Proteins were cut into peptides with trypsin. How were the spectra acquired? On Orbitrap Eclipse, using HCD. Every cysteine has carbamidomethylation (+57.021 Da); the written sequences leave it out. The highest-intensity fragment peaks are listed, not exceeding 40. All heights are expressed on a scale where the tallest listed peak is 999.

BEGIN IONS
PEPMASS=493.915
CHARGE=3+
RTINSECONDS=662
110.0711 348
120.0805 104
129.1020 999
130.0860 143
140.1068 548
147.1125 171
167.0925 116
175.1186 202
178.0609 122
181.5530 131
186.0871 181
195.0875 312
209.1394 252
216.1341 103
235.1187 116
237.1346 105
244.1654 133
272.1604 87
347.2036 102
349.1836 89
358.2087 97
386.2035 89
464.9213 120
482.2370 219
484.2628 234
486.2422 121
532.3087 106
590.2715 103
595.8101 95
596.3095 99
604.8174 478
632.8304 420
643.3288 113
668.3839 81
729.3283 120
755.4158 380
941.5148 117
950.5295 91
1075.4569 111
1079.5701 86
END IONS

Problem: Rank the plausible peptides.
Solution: GHGSEASVSK[Propionyl]HTAR
Chance of being right: 90%

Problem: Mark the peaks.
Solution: 175.1186 y(1), 347.2036 y(3), 484.2628 y(4), 668.3839 y(5), 755.4158 y(6), 941.5148 y(8), 643.3288 y(12)++, 195.0875 b(2), 167.0925 a(2), 110.0711 imm H

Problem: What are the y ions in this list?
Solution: y1, y3, y4, y5, y6, y8 and y12.

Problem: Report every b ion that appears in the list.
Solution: b2.

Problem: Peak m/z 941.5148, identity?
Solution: m/z 941.5148: y(8), the last 8 residues (SVSKHTAR), charge 1+.